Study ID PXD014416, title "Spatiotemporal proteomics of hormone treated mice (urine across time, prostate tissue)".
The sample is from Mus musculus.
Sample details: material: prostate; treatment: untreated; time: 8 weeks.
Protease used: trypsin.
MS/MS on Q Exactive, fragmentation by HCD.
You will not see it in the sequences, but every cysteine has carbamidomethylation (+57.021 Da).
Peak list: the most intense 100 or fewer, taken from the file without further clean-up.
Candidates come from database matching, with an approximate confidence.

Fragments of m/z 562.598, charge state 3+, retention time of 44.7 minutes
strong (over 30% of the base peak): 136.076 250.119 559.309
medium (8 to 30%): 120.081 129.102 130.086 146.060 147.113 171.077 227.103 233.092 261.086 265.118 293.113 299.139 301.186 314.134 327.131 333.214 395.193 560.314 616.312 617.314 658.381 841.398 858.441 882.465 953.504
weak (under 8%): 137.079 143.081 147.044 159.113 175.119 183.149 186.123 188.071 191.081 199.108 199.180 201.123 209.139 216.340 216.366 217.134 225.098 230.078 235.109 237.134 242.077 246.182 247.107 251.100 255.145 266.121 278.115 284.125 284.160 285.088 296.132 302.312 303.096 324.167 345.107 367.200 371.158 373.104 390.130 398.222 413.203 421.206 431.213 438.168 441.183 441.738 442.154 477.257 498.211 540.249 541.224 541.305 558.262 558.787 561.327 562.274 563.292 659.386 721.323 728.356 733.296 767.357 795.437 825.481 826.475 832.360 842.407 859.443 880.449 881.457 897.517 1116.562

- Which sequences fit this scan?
  - NYEYYASHVPESVK	0.99

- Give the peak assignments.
  129.102: y1-H2O+; 130.086: y1-NH3+; 136.076: imm. Y; 137.079: imm. Y 13C; 147.113: y1+; 199.108: int(PE-CO); 209.139: int(HV-CO); 225.098: int(SH); 227.103: int(PE); 235.109: int(YA); 237.134: int(HV); 246.182: y2+; 250.119: a2+; 261.086: b2-NH3+; 265.118: int(YE-CO); 266.121: int(YE-CO) 13C; 278.115: b2+; 293.113: int(YE); 314.134: int(PES); 324.167: int(SHV); 333.214: y3+; 390.130: b3-NH3+; 398.222: y7++; 413.203: int(VPES); 441.738: y8++; 477.257: y9++; 541.305: y5-H2O+; 558.787: y10++; 559.309: y5+; 560.314: y5+ 13C; 658.381: y6+; 659.386: y6+ 13C; 795.437: y7+; 882.465: y8+; 953.504: y9+; 1116.562: y10+

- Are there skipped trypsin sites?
  There are none.